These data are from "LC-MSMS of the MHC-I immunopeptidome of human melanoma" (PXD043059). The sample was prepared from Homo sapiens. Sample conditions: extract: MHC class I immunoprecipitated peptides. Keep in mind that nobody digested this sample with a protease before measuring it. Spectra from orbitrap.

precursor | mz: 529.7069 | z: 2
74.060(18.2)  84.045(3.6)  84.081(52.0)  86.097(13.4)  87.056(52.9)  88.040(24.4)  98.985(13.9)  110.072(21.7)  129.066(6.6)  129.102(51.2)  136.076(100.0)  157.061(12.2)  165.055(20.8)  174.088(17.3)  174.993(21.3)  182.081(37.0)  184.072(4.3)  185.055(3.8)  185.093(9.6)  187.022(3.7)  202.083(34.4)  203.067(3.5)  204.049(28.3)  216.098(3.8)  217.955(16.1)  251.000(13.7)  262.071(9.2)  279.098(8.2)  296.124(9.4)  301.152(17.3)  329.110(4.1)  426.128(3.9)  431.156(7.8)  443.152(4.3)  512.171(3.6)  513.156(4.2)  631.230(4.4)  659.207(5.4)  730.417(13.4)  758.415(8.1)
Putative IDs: {"NSDSGSTNNY": "90%"}
Formula: C40H59N13O21 | Monoisotopic mass: 1057.3948 Da | Error: +4.2 ppm | Matched intensity: 46% | Backbone bonds with an ion: 3 of 9 | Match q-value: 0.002 | Order not shown by the fragments: N1-S2, D3-N8
Fragment assignments:
74.060(18.2)[T immonium]  84.045(3.6)[?]  84.081(52.0)[?]  86.097(13.4)[?]  87.056(52.9)[a1+]  88.040(24.4)[D immonium]  98.985(13.9)[?]  110.072(21.7)[?]  129.066(6.6)[?]  129.102(51.2)[?]  136.076(100.0)[Y immonium]  157.061(12.2)[?]  165.055(20.8)[?]  174.088(17.3)[a2+]  174.993(21.3)[?]  182.081(37.0)[y1+]  184.072(4.3)[b2-H2O+]  185.055(3.8)[b2-NH3+]  185.093(9.6)[?]  187.022(3.7)[?]  202.083(34.4)[b2+]  203.067(3.5)[?]  204.049(28.3)[?]  216.098(3.8)[?]  217.955(16.1)[?]  251.000(13.7)[?]  262.071(9.2)[?]  279.098(8.2)[y2-NH3+]  296.124(9.4)[y2+]  301.152(17.3)[?]  329.110(4.1)[?]  426.128(3.9)[?]  431.156(7.8)[?]  443.152(4.3)[b5-H2O+]  512.171(3.6)[?]  513.156(4.2)[?]  631.230(4.4)[b7-H2O+]  659.207(5.4)[?]  730.417(13.4)[?]  758.415(8.1)[?]